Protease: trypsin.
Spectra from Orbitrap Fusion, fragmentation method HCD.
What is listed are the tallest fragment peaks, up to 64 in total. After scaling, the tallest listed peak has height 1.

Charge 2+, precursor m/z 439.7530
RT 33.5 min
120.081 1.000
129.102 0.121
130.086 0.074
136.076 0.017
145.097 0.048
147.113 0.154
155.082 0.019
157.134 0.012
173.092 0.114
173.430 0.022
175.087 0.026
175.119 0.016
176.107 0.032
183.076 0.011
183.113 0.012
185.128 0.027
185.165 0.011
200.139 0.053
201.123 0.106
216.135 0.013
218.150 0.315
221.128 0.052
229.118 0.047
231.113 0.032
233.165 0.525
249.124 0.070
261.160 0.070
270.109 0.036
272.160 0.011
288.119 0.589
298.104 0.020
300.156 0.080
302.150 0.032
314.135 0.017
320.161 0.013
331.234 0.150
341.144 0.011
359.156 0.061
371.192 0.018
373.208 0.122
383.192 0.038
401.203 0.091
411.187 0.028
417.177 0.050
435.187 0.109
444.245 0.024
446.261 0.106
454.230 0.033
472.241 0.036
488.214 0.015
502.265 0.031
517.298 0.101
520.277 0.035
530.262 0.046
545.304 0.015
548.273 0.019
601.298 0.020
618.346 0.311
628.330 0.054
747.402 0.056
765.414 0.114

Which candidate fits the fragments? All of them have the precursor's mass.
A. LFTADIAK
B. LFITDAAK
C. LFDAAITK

Option A. Ion types: b and y; matched: 9 for A, 5 for B and 4 for C.

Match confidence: high
Ion assignments: 147.113: y1 +K, 218.150: y2 +A, 331.234: y3 +I, 446.261: y4 +D, 517.298: y5 +A, 618.346: y6 +T, 765.414: y7 +F, 261.160: b2 +LF, 548.273: b5 +TAD, 129.102: y1-H2O, 130.086: y1-NH3, 200.139: y2-H2O, 201.123: y2-NH3, 747.402: y7-H2O, 530.262: b5-H2O, 233.165: a2, 520.277: a5, 145.097: int TA-CO, 155.082: int TA-H2O, 157.134: int IA-CO, 173.092: int TA, 185.128: int IA, 221.128: int FT-CO, 229.118: int DI, 231.113: int FT-H2O, 249.124: int FT, 270.109: int TAD-H2O, 288.119: int TAD, 300.156: int ADI, 302.150: int FTA-H2O, 320.161: int FTA, 371.192: int ADIA, 401.203: int TADI, 435.187: int FTAD, 120.081: Imm-F